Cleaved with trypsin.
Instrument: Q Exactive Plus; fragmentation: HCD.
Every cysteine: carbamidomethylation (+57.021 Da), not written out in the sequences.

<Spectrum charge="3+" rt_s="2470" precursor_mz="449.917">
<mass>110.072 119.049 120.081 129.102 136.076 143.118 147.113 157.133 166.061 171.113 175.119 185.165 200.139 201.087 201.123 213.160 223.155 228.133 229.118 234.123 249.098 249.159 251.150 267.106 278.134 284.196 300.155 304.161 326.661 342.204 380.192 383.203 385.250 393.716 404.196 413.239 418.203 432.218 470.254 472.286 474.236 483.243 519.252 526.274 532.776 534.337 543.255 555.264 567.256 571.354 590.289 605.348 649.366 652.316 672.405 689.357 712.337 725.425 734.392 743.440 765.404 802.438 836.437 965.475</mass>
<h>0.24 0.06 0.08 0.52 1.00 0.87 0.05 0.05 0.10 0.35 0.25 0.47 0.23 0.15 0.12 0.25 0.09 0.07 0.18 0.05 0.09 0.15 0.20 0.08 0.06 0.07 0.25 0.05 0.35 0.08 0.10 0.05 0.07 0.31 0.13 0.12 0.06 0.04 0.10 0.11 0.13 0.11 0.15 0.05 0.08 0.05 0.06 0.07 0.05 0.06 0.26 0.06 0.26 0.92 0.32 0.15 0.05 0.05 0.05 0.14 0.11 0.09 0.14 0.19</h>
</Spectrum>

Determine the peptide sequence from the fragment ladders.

Precursor neutral mass is 1346.729 Da (m/z 449.917, charge state 3+).

The y ions, taken from the C-terminus, build up from water plus a proton (19.018):
y1 175.119: +156.101 = R
y2 304.161: +129.042 = E
y3 418.203: +114.042 = N
y4 555.264: +137.061 = H
y5 652.316: +97.052 = P
y6 765.404: +113.088 = L/I
y7 836.437: +71.033 = A
y8 965.475: +129.038 = E
What is left from the last y ion to MH+: 382.26 = an open gap

b ladder, starting at 1.007 for a proton, read from the N-terminus:
b2 171.113: +170.106 = a mass that would fit A + V, or G + L/I
b3 284.196: +113.083 = L/I

The complement of y 965.475 lies 99.07 from b 284.196: V

What the steps support is [170.106 Da]LVEALPHNER; they leave the rest open. Read L as L or I.

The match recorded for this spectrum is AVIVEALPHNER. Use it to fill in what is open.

AV accounts for the 170.106 gap (calc. 170.106).
Its calculated mass is 1346.731 Da, and the precursor gives 1346.729.

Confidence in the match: very strong, 99%
What each peak is: 652.316 [y5] | 143.118 [a2] | 326.661 [y5++] | 171.113 [b2] | 175.119 [y1] | 300.155 [int. VEA] | 110.072 [imm(H)] | 965.475 [y8] | 836.437 [y7] | 474.236 [y8-H2O++] | 413.239 [int. IVEA] | 765.404 [y6] | 483.243 [y8++] | 532.776 [y9++] | 342.204 [int. IVE] | 284.196 [b3] | 555.264 [y4] | 278.134 [y4++] | 418.203 [y3] | 304.161 [y2] | 383.203 [y6++]
Apparently also in the isolation window: YLEHLVASQER, charge 3, m/z 448.90; its peaks: 432.218 [y3] | 519.252 [y4] | 543.255 [b4] | 590.289 [y5] | 689.357 [y6] | 802.438 [y7]